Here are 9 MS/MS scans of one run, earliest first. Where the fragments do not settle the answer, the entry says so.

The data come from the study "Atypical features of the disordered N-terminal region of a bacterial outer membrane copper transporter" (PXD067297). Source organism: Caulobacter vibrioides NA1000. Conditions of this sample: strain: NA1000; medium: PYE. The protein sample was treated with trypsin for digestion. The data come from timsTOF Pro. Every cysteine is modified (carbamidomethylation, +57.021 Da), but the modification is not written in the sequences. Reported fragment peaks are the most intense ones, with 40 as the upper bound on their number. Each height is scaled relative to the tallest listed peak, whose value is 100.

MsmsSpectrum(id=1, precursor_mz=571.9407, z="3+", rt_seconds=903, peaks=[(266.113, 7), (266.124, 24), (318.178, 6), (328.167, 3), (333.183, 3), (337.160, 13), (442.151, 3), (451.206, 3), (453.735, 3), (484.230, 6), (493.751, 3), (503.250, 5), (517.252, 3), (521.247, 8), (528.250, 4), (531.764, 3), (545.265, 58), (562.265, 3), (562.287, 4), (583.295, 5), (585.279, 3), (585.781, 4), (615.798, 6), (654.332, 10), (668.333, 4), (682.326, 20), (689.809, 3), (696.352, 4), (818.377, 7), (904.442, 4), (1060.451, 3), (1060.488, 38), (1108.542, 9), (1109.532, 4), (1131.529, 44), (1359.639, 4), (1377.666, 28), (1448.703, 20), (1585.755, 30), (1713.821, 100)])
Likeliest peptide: AGHAFVAPSGHHPDSAR
Reliability: confident
Could also be: nothing close
Peptide ends: one end was not made by the enzyme
Marked peaks: y3 = 333.183 | y5 = 545.265 | y6 = 682.326 | y10 = 1060.488 | y11 = 1131.529 | y12(2+) = 615.798 | y13 = 1377.666 | y14 = 1448.703 | y15 = 1585.755 | b3 = 266.124 | b4 = 337.160 | b5 = 484.230 | b6 = 583.295 | b7 = 654.332 | b12(2+) = 585.279 | y13-H2O = 1359.639 | precursor = 1713.821 | int(AFV) = 318.178 | b12(2+) isotope = 585.781

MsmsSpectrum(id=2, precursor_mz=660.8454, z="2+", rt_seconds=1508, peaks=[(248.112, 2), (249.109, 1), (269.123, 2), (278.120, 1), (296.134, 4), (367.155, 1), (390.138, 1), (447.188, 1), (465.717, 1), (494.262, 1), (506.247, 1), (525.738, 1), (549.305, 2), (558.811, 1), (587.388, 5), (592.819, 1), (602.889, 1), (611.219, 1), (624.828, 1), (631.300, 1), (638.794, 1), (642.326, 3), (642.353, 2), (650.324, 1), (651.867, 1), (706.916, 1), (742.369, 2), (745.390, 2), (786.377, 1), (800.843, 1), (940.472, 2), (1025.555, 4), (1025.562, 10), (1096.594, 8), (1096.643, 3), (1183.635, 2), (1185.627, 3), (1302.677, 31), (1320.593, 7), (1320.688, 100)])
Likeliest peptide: HSAPEPDLTVVR
Reliability: leaning
Could also be: nothing close
Marked peaks: y5 = 587.388 | y9 = 1025.562 | y10 = 1096.594 | y11 = 1183.635 | b3 = 296.134 | b3-H2O = 278.120 | b9-H2O(2+) = 465.717 | precursor = 1320.688

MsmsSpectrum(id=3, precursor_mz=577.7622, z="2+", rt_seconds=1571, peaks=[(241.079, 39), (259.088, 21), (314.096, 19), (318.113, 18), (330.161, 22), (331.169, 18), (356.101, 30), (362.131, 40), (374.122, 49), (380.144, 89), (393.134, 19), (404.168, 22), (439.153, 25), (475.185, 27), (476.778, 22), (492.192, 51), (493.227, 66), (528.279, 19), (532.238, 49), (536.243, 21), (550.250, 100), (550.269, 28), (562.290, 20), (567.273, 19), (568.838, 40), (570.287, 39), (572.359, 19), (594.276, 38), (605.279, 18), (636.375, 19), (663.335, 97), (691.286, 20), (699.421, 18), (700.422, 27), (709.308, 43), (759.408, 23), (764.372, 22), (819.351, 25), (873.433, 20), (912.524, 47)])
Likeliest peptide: AVYTDITDQE
Reliability: tentative
Could also be: nothing close
Marked peaks: y4 = 492.192 | y5 = 605.279 | b5 = 550.250 | b6 = 663.335 | b7 = 764.372 | y2-NH3 = 259.088 | y3-NH3 = 374.122 | b5-H2O = 532.238 | int(YTD) = 380.144 | int(YTDI) = 493.227

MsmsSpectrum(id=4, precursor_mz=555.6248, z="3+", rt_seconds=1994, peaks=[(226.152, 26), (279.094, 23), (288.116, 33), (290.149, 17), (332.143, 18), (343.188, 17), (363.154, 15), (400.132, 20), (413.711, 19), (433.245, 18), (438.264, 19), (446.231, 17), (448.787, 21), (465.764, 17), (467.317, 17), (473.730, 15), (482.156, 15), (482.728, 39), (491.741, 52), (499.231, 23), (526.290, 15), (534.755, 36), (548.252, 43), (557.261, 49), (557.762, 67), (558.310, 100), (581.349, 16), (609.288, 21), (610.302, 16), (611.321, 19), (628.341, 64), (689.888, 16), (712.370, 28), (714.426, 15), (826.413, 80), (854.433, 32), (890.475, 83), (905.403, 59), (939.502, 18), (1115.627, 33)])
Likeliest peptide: TADYVPKPALATFDR
Reliability: tentative
Could also be: nothing close
Marked peaks: y2 = 290.149 | y5 = 609.288 | y8 = 890.475 | y10 = 1115.627 | y10(2+) = 558.310 | b3 = 288.116 | b8-H2O = 854.433 | int(LATF) = 433.245

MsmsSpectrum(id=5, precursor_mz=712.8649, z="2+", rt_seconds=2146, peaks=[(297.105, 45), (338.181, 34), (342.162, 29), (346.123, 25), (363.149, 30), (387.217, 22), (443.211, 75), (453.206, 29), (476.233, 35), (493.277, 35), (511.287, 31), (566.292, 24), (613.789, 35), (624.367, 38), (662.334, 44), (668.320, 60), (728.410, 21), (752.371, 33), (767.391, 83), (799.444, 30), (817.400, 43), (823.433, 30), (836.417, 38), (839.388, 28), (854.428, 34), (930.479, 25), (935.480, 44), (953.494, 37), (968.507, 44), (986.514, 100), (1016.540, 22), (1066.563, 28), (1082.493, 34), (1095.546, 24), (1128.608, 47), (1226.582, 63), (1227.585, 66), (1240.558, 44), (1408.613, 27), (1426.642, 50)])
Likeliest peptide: VVMAGKPFGQIYD
Reliability: leaning
Could also be: nothing close
Marked peaks: y2 = 297.105 | y7 = 839.388 | y10 = 1095.546 | y11 = 1226.582 | y11(2+) = 613.789 | b11 = 1128.608 | y11 isotope = 1227.585

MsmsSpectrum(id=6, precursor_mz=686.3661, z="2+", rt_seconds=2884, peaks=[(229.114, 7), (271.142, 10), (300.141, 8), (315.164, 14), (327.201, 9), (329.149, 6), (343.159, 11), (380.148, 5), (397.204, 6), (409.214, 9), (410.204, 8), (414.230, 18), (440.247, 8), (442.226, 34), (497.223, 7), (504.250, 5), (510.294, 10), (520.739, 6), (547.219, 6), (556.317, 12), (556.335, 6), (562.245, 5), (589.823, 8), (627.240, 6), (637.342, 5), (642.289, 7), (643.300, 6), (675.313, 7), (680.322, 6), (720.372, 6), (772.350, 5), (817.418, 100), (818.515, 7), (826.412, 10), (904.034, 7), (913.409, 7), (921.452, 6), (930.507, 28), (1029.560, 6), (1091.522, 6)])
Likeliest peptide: DLNVLPMAITER
Reliability: fairly confident
Could also be: nothing close
Peptide ends: one end was not made by the enzyme
Marked peaks: y6 = 720.372 | y7 = 817.418 | y7(2+) = 409.214 | y8 = 930.507 | y9 = 1029.560 | b2 = 229.114 | b3 = 343.159 | b4 = 442.226 | a3 = 315.164 | a4 = 414.230 | int(LNV) = 327.201

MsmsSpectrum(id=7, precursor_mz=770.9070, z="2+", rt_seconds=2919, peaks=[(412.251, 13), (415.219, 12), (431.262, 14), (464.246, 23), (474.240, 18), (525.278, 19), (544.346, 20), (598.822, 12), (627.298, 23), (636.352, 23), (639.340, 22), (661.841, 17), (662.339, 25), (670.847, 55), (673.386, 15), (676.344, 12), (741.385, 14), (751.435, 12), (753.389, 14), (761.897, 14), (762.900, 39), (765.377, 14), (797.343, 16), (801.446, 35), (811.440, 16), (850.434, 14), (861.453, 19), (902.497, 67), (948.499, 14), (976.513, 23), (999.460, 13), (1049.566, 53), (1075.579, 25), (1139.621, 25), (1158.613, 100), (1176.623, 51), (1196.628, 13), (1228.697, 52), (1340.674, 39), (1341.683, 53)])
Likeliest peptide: TVSGFFTQQ[Deamidated]LNGLK
Reliability: fairly confident
Could also be: TVSGFFTQ[Deamidated]QLNGLK (doubtful)
The doubt is over which residue is modified.
Marked peaks (top candidate): y4 = 431.262 | y5 = 544.346 | y6 = 673.386 | y7 = 801.446 | y8 = 902.497 | y9 = 1049.566 | y9(2+) = 525.278 | y10 = 1196.628 | y10(2+) = 598.822 | y12 = 1340.674 | y12(2+) = 670.847 | y12-H2O(2+) = 661.841 | y12-NH3(2+) = 662.339 | b5-H2O = 474.240 | precursor-H2O(2+) = 761.897 | y12 isotope = 1341.683

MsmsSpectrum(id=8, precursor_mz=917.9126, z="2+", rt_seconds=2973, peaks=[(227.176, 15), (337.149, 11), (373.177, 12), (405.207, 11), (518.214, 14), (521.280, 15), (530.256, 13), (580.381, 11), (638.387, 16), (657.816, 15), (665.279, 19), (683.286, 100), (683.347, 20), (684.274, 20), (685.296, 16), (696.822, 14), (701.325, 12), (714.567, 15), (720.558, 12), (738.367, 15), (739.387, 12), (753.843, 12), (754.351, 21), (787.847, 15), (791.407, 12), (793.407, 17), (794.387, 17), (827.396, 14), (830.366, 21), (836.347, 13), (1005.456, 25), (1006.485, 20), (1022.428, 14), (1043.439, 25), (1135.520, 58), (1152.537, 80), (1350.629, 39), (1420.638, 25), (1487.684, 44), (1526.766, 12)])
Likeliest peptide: ILFM[Oxidation]NTGPDFPTSSYE
Reliability: leaning
Could also be: nothing close
Marked peaks: y6 = 683.286 | y7 = 830.366 | b2 = 227.176 | b4 = 521.280 | b7 = 793.407 | b9 = 1005.456 | b10 = 1152.537 | b12 = 1350.629 | y6-H2O = 665.279 | b10-NH3 = 1135.520 | b13-NH3 = 1420.638

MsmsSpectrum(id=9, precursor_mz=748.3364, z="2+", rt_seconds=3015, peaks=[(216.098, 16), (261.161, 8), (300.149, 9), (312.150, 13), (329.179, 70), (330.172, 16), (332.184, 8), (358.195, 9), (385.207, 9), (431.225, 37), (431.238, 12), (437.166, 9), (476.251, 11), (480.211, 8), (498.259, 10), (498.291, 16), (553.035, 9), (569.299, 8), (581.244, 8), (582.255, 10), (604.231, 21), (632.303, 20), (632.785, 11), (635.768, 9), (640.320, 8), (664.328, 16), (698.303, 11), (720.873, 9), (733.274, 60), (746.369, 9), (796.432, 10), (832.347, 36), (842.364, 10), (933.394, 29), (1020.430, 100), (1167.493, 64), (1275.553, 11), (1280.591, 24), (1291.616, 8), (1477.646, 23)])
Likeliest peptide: TNLFSTVEHDFGE
Reliability: confident
Could also be: nothing close
Peptide ends: one end was not made by the enzyme
Marked peaks: y5 = 604.231 | y6 = 733.274 | y7 = 832.347 | y8 = 933.394 | y9 = 1020.430 | y10 = 1167.493 | y11 = 1280.591 | b2 = 216.098 | b3 = 329.179 | b4 = 476.251 | b6 = 664.328 | b11 = 1291.616 | b3-NH3 = 312.150 | b7-NH3 = 746.369 | int(LF) = 261.161